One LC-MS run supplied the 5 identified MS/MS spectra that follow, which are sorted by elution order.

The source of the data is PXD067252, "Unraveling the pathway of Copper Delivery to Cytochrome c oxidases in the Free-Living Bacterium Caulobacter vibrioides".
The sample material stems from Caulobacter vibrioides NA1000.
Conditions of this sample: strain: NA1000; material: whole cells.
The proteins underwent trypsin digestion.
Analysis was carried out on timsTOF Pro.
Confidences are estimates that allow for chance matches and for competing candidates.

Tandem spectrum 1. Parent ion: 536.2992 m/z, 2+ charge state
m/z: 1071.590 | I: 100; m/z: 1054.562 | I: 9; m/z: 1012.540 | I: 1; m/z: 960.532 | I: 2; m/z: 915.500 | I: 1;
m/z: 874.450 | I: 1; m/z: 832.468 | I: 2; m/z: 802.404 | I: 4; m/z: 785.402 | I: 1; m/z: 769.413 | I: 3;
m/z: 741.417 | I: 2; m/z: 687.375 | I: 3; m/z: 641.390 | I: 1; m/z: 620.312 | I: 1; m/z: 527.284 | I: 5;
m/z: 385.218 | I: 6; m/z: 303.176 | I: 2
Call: RLDALAEAGR
P(correct): 0.90
Molecular formula: C44H78N16O15 | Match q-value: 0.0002
Marked peaks:
m/z: 1071.590 | I: 100 (prec); m/z: 1054.562 | I: 9 (n/a); m/z: 1012.540 | I: 1 (n/a); m/z: 960.532 | I: 2 (n/a); m/z: 915.500 | I: 1 (n/a);
m/z: 874.450 | I: 1 (n/a); m/z: 832.468 | I: 2 (n/a); m/z: 802.404 | I: 4 (y8); m/z: 785.402 | I: 1 (n/a); m/z: 769.413 | I: 3 (b7);
m/z: 741.417 | I: 2 (n/a); m/z: 687.375 | I: 3 (y7); m/z: 641.390 | I: 1 (n/a); m/z: 620.312 | I: 1 (n/a); m/z: 527.284 | I: 5 (n/a);
m/z: 385.218 | I: 6 (b3); m/z: 303.176 | I: 2 (y3)

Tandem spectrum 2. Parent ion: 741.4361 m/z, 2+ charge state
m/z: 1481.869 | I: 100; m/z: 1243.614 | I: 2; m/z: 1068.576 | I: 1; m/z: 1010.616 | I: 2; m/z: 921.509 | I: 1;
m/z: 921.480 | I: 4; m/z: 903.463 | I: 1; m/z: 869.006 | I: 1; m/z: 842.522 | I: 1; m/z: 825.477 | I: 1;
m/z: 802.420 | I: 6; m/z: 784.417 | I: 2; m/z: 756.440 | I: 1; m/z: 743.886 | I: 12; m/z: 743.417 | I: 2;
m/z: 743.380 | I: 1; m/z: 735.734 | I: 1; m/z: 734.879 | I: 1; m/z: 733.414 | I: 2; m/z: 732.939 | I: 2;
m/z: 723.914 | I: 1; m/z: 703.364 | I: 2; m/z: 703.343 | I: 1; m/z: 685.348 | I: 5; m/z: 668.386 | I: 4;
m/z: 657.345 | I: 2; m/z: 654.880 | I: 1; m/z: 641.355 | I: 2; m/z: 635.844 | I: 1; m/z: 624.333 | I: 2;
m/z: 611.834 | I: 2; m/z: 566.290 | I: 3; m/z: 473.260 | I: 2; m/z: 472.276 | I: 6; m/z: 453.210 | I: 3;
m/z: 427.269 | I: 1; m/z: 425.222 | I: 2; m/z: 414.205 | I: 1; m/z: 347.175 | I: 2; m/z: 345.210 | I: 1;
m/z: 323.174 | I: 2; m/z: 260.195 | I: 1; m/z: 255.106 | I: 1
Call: LLREEIAGKPDLK
P(correct): 0.90
Molecular formula: C66H116N18O20 | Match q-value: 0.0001
Marked peaks:
m/z: 1481.869 | I: 100 (n/a); m/z: 1243.614 | I: 2 (n/a); m/z: 1068.576 | I: 1 (n/a); m/z: 1010.616 | I: 2 (b9); m/z: 921.509 | I: 1 (n/a);
m/z: 921.480 | I: 4 (n/a); m/z: 903.463 | I: 1 (n/a); m/z: 869.006 | I: 1 (n/a); m/z: 842.522 | I: 1 (n/a); m/z: 825.477 | I: 1 (b7);
m/z: 802.420 | I: 6 (n/a); m/z: 784.417 | I: 2 (n/a); m/z: 756.440 | I: 1 (n/a); m/z: 743.886 | I: 12 (n/a); m/z: 743.417 | I: 2 (n/a);
m/z: 743.380 | I: 1 (n/a); m/z: 735.734 | I: 1 (n/a); m/z: 734.879 | I: 1 (n/a); m/z: 733.414 | I: 2 (n/a); m/z: 732.939 | I: 2 (prec-NH3++);
m/z: 723.914 | I: 1 (n/a); m/z: 703.364 | I: 2 (n/a); m/z: 703.343 | I: 1 (n/a); m/z: 685.348 | I: 5 (n/a); m/z: 668.386 | I: 4 (b12++);
m/z: 657.345 | I: 2 (n/a); m/z: 654.880 | I: 1 (n/a); m/z: 641.355 | I: 2 (b5); m/z: 635.844 | I: 1 (n/a); m/z: 624.333 | I: 2 (b5-NH3);
m/z: 611.834 | I: 2 (b11++); m/z: 566.290 | I: 3 (n/a); m/z: 473.260 | I: 2 (n/a); m/z: 472.276 | I: 6 (y4); m/z: 453.210 | I: 3 (n/a);
m/z: 427.269 | I: 1 (n/a); m/z: 425.222 | I: 2 (n/a); m/z: 414.205 | I: 1 (n/a); m/z: 347.175 | I: 2 (n/a); m/z: 345.210 | I: 1 (n/a);
m/z: 323.174 | I: 2 (n/a); m/z: 260.195 | I: 1 (y2); m/z: 255.106 | I: 1 (n/a)

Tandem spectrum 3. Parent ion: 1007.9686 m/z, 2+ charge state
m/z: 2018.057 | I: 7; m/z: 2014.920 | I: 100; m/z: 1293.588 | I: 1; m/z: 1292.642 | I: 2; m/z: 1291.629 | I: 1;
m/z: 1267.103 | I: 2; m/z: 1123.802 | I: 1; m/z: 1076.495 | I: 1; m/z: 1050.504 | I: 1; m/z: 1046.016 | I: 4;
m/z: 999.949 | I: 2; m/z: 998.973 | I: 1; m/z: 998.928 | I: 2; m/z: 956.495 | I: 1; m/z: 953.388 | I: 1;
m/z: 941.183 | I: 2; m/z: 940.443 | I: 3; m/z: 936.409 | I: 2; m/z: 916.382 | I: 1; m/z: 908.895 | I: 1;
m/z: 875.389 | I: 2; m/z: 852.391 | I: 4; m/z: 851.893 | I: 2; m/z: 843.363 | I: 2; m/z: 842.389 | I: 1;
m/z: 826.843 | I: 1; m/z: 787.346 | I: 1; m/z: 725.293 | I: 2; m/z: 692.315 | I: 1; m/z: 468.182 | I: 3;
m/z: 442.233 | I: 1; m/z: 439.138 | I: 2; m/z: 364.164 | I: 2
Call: VVDQPDADHVTLTMEC(+57.02)GK
P(correct): 0.90
Molecular formula: C83H135N23O31S2 | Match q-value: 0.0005
Marked peaks:
m/z: 2018.057 | I: 7 (n/a); m/z: 2014.920 | I: 100 (prec); m/z: 1293.588 | I: 1 (n/a); m/z: 1292.642 | I: 2 (n/a); m/z: 1291.629 | I: 1 (n/a);
m/z: 1267.103 | I: 2 (n/a); m/z: 1123.802 | I: 1 (n/a); m/z: 1076.495 | I: 1 (b10); m/z: 1050.504 | I: 1 (n/a); m/z: 1046.016 | I: 4 (n/a);
m/z: 999.949 | I: 2 (n/a); m/z: 998.973 | I: 1 (n/a); m/z: 998.928 | I: 2 (n/a); m/z: 956.495 | I: 1 (n/a); m/z: 953.388 | I: 1 (n/a);
m/z: 941.183 | I: 2 (n/a); m/z: 940.443 | I: 3 (n/a); m/z: 936.409 | I: 2 (n/a); m/z: 916.382 | I: 1 (n/a); m/z: 908.895 | I: 1 (y16++);
m/z: 875.389 | I: 2 (n/a); m/z: 852.391 | I: 4 (n/a); m/z: 851.893 | I: 2 (n/a); m/z: 843.363 | I: 2 (n/a); m/z: 842.389 | I: 1 (n/a);
m/z: 826.843 | I: 1 (n/a); m/z: 787.346 | I: 1 (y14++); m/z: 725.293 | I: 2 (y6); m/z: 692.315 | I: 1 (n/a); m/z: 468.182 | I: 3 (n/a);
m/z: 442.233 | I: 1 (b4); m/z: 439.138 | I: 2 (n/a); m/z: 364.164 | I: 2 (y3)

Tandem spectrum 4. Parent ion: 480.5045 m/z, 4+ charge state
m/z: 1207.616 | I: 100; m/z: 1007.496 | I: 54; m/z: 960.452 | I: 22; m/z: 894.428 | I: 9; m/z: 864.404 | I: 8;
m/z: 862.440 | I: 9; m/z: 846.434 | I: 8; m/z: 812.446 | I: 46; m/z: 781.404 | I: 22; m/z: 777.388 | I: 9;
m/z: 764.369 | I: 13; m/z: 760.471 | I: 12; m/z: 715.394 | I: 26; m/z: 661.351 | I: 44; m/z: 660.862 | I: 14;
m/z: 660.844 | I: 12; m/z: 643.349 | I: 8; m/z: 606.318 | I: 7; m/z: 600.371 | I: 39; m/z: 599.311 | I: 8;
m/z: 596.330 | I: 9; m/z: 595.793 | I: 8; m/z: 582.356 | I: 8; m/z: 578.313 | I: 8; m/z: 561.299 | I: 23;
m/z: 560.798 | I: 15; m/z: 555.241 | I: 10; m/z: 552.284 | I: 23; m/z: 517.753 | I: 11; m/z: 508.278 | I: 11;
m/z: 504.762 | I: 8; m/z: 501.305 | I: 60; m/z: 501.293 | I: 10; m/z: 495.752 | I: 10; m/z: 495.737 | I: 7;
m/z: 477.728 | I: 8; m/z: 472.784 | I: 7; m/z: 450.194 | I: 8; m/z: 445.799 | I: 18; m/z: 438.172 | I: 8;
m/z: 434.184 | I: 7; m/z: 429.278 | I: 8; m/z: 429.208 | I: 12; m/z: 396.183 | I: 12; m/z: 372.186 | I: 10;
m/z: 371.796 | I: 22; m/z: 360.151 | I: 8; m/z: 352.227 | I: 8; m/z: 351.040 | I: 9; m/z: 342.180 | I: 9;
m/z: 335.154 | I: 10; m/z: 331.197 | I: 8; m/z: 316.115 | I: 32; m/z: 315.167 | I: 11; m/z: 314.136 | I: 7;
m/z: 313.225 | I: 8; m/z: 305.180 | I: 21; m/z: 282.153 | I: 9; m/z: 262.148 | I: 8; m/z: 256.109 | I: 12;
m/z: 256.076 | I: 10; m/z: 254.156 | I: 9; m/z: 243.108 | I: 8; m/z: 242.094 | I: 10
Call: AVADEILSLPEHERPSR
P(correct): 0.90
Molecular formula: C82H135N25O28 | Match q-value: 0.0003
Marked peaks:
m/z: 1207.616 | I: 100 (y10); m/z: 1007.496 | I: 54 (y8); m/z: 960.452 | I: 22 (n/a); m/z: 894.428 | I: 9 (n/a); m/z: 864.404 | I: 8 (n/a);
m/z: 862.440 | I: 9 (n/a); m/z: 846.434 | I: 8 (n/a); m/z: 812.446 | I: 46 (n/a); m/z: 781.404 | I: 22 (y6); m/z: 777.388 | I: 9 (n/a);
m/z: 764.369 | I: 13 (y6-NH3); m/z: 760.471 | I: 12 (n/a); m/z: 715.394 | I: 26 (n/a); m/z: 661.351 | I: 44 (n/a); m/z: 660.862 | I: 14 (y11++);
m/z: 660.844 | I: 12 (n/a); m/z: 643.349 | I: 8 (n/a); m/z: 606.318 | I: 7 (n/a); m/z: 600.371 | I: 39 (n/a); m/z: 599.311 | I: 8 (b6);
m/z: 596.330 | I: 9 (n/a); m/z: 595.793 | I: 8 (y10-NH3++); m/z: 582.356 | I: 8 (n/a); m/z: 578.313 | I: 8 (n/a); m/z: 561.299 | I: 23 (n/a);
m/z: 560.798 | I: 15 (y9++); m/z: 555.241 | I: 10 (n/a); m/z: 552.284 | I: 23 (y9-NH3++); m/z: 517.753 | I: 11 (n/a); m/z: 508.278 | I: 11 (n/a);
m/z: 504.762 | I: 8 (n/a); m/z: 501.305 | I: 60 (n/a); m/z: 501.293 | I: 10 (n/a); m/z: 495.752 | I: 10 (n/a); m/z: 495.737 | I: 7 (y8-NH3++);
m/z: 477.728 | I: 8 (n/a); m/z: 472.784 | I: 7 (n/a); m/z: 450.194 | I: 8 (n/a); m/z: 445.799 | I: 18 (n/a); m/z: 438.172 | I: 8 (n/a);
m/z: 434.184 | I: 7 (n/a); m/z: 429.278 | I: 8 (n/a); m/z: 429.208 | I: 12 (n/a); m/z: 396.183 | I: 12 (n/a); m/z: 372.186 | I: 10 (n/a);
m/z: 371.796 | I: 22 (n/a); m/z: 360.151 | I: 8 (n/a); m/z: 352.227 | I: 8 (n/a); m/z: 351.040 | I: 9 (n/a); m/z: 342.180 | I: 9 (y3-NH3);
m/z: 335.154 | I: 10 (n/a); m/z: 331.197 | I: 8 (n/a); m/z: 316.115 | I: 32 (internal ADE); m/z: 315.167 | I: 11 (n/a); m/z: 314.136 | I: 7 (n/a);
m/z: 313.225 | I: 8 (n/a); m/z: 305.180 | I: 21 (n/a); m/z: 282.153 | I: 9 (n/a); m/z: 262.148 | I: 8 (y2); m/z: 256.109 | I: 12 (n/a);
m/z: 256.076 | I: 10 (n/a); m/z: 254.156 | I: 9 (n/a); m/z: 243.108 | I: 8 (n/a); m/z: 242.094 | I: 10 (n/a)

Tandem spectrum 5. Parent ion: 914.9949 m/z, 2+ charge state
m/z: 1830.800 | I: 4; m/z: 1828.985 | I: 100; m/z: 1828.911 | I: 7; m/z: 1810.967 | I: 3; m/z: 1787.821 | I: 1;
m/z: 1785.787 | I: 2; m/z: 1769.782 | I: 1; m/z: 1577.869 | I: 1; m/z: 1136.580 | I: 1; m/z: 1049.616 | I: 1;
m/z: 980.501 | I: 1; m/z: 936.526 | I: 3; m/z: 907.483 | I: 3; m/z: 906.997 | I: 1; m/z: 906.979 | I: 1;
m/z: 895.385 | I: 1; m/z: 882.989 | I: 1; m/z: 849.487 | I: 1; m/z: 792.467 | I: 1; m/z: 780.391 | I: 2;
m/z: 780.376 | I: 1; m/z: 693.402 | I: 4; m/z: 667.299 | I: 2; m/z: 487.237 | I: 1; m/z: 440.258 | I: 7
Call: HNGGMGLLLSGVPGVPPAR
P(correct): 0.90
Molecular formula: C80H133N25O22S | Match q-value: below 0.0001
Marked peaks:
m/z: 1830.800 | I: 4 (n/a); m/z: 1828.985 | I: 100 (n/a); m/z: 1828.911 | I: 7 (n/a); m/z: 1810.967 | I: 3 (n/a); m/z: 1787.821 | I: 1 (n/a);
m/z: 1785.787 | I: 2 (n/a); m/z: 1769.782 | I: 1 (n/a); m/z: 1577.869 | I: 1 (y17); m/z: 1136.580 | I: 1 (b12); m/z: 1049.616 | I: 1 (y11);
m/z: 980.501 | I: 1 (b10); m/z: 936.526 | I: 3 (y10); m/z: 907.483 | I: 3 (n/a); m/z: 906.997 | I: 1 (n/a); m/z: 906.979 | I: 1 (n/a);
m/z: 895.385 | I: 1 (n/a); m/z: 882.989 | I: 1 (n/a); m/z: 849.487 | I: 1 (y9); m/z: 792.467 | I: 1 (y8); m/z: 780.391 | I: 2 (n/a);
m/z: 780.376 | I: 1 (b8); m/z: 693.402 | I: 4 (y7); m/z: 667.299 | I: 2 (b7); m/z: 487.237 | I: 1 (n/a); m/z: 440.258 | I: 7 (y4)